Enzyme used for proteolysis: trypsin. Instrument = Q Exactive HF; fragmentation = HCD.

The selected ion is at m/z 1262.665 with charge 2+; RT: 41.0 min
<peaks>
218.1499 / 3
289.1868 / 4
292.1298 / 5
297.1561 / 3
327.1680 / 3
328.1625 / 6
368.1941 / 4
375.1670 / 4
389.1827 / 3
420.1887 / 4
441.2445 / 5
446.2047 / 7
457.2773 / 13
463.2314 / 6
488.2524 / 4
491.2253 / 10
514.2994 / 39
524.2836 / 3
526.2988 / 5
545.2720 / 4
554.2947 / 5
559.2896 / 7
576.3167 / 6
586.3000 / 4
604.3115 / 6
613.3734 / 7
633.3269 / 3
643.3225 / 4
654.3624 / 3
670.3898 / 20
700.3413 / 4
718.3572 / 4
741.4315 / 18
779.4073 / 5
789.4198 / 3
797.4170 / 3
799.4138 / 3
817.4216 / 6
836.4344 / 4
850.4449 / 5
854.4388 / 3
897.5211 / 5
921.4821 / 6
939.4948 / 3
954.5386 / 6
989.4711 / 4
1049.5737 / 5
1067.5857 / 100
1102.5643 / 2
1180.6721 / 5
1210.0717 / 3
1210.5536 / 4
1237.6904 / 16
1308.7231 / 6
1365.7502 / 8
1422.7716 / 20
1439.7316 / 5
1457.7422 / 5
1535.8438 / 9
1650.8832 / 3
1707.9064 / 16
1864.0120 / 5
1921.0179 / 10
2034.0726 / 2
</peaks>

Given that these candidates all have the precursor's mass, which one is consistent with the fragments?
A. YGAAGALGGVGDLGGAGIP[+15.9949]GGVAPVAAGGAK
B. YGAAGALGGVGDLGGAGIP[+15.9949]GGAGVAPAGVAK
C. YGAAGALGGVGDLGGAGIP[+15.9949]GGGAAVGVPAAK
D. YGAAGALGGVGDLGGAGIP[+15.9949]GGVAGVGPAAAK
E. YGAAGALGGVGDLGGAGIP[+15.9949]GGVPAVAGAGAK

Option D. The matched b and y ions number 27 for A, 26 for B, 26 for C, 29 for D and 26 for E.

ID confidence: 0.90
Peaks accounted for:
ion	m/z
y2	218.15
y3	289.19
b3	292.13
int(GPAA)	297.16
int(P[+15.9949]GGV)	327.17
b5	420.19
y5	457.28
a6	463.23
b6	491.23
y6	514.30
a7	576.32
b7-H2O	586.30
b7	604.31
y7	613.37
b8-H2O	643.32
y8	670.39
b9-H2O	700.34
b9	718.36
y9	741.43
b10-H2O	799.41
b10	817.42
y11	897.52
y12	954.54
b12	989.47
y13	1067.59
b13	1102.56
y14	1180.67
y15	1237.69
y16	1308.72
y17	1365.75
y18	1422.77
b18-H2O	1439.73
b18	1457.74
y19	1535.84
y20	1650.88
y21	1707.91
y23	1864.01
y24	1921.02